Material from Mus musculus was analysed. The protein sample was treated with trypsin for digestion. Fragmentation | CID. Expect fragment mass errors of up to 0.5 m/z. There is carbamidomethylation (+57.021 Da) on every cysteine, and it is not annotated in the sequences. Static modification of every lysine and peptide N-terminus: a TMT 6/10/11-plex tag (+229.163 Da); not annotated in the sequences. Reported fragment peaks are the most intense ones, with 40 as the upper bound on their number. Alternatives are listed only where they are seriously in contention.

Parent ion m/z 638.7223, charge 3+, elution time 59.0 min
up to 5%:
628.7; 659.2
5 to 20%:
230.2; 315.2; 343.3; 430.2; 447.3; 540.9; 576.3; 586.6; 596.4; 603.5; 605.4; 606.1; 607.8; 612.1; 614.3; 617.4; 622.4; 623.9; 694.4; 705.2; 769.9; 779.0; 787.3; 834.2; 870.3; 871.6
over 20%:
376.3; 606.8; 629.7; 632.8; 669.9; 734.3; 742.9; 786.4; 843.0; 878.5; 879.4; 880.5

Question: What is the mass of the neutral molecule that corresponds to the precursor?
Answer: Evaluating 3 × (m/z − 1.00728) gives 1913.145 Da.

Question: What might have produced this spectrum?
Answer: ISPPVKEEEAK
Match probability: 99%

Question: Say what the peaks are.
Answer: 315.2 a1, 343.3 b1, 376.3 y1, 430.2 b2, 447.3 y2, 540.9 b6^2, 576.3 y3, 605.4 b7^2, 632.8 precursor-H2O^3, 669.9 b8^2, 694.4 y8^2, 742.9 y9^2, 769.9 b10^2, 786.4 y10^2

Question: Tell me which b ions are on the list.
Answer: b1, b2, b6, b7, b8 and b10.

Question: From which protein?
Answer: Zinc finger CCCH domain-containing protein 14 (Zc3h14, Q8BJ05), residues 408 to 418.